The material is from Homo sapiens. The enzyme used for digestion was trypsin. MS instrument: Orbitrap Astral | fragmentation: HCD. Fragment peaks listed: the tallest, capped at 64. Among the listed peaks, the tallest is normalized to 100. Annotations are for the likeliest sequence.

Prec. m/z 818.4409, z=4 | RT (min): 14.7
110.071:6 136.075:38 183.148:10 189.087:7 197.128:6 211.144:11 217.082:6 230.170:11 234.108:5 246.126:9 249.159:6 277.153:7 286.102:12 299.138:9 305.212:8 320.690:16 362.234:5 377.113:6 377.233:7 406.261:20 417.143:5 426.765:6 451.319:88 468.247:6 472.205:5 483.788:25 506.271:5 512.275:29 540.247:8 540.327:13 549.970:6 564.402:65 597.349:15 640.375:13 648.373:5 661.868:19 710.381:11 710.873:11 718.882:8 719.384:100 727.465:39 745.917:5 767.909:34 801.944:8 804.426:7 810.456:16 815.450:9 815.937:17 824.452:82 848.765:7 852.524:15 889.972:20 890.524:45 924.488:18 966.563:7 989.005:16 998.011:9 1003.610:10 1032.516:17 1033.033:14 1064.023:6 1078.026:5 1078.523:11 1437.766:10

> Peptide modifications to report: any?
Yep: a TMTpro tag on the N-terminus, carbamidomethylation on C16 and a TMTpro tag on K22.

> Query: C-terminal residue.
Lysine, i.e. K.

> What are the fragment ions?
110.07 -> immonium H, 136.08 -> immonium Y, 183.15 -> int(PL-CO), 189.09 -> int(SE-CO), 211.14 -> int(PL), 217.08 -> int(SE), 249.16 -> int(LY-CO), 277.15 -> int(LY), 305.21 -> intact tag, 320.69 -> b3 2+, 377.11 -> int(SEC(+57.02)), 377.23 -> b4 2+, 406.26 -> b1, 426.77 -> b5 2+, 451.32 -> y1, 472.21 -> int(LNED), 483.79 -> b6 2+, 540.33 -> b7 2+, 564.40 -> y2, 597.35 -> b8 2+, 640.38 -> b3, 661.87 -> b9 2+, 710.38 -> b10-H2O 2+, 710.87 -> b10-NH3 2+, 719.38 -> b10 2+, 727.47 -> y3, 767.91 -> b11 2+, 815.45 -> b12-H2O 2+, 815.94 -> b12-NH3 2+, 824.45 -> b12 2+, 852.52 -> b5, 889.97 -> b13 2+, 890.52 -> y4, 924.49 -> b14-H2O 2+, 966.56 -> b6, 989.01 -> b15-H2O 2+, 998.01 -> b15 2+, 1003.61 -> y5, 1078.03 -> b16 2+, 1078.52 -> b16 2+ M+1, 1437.77 -> b10

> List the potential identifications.
1) (+304.21)-TPHLVNLNEDPLMSEC(+57.02)LLYYIK(+304.21)	firm

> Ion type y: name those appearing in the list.
y1, y2, y3, y4 and y5.

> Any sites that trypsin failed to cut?
It has none.

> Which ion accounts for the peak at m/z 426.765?
The peak at m/z 426.765 belongs to b5 2+, i.e. the first 5 residues (TPHLV), charge 2+.

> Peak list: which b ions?
b1, b3, b4, b5, b6, b7, b8, b9, b10, b11, b12, b13, b15 and b16.